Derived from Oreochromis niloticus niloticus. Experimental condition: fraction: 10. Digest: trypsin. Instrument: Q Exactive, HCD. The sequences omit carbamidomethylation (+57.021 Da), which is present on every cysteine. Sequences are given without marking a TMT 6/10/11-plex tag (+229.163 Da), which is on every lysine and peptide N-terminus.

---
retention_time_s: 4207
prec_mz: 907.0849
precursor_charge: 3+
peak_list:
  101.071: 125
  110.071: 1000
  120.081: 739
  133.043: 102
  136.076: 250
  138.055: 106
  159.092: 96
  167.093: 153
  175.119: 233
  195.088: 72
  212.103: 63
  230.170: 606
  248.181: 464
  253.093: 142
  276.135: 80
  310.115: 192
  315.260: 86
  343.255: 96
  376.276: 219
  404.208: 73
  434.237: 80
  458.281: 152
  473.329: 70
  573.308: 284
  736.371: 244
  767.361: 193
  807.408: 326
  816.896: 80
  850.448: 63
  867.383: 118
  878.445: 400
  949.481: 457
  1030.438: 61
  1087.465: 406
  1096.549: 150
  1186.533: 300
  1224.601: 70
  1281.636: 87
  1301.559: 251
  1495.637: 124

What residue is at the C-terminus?
That is arginine (R).

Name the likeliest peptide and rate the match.
  LDDYAAAFQGHDVGYCCLGTTR - 99%

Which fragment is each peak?
101.071  Imm-Q
110.071  Imm-H
120.081  Imm-F
133.043  Imm-C(cam)
136.076  Imm-Y
167.093  int GH-28
175.119  y1
195.088  int GH
230.170  intact tag
253.093  int HD
276.135  int FQ
310.115  int GHD
315.260  a1
343.255  b1
434.237  y4
458.281  b2
573.308  b3
736.371  b4
767.361  b12^2+
807.408  b5
816.896  b13^2+
850.448  a6
867.383  y7
878.445  b6
949.481  b7
1030.438  y8
1087.465  y9
1096.549  b8
1186.533  y10
1224.601  b9
1281.636  b10
1301.559  y11
1495.637  y13

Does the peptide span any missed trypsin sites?
None present.

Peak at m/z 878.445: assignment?
Ion: b6. m/z: 878.445. Corresponds to the first 6 residues (LDDYAA), charge 1+.

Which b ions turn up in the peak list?
b1, b2, b3, b4, b5, b6, b7, b8, b9, b10, b12 and b13.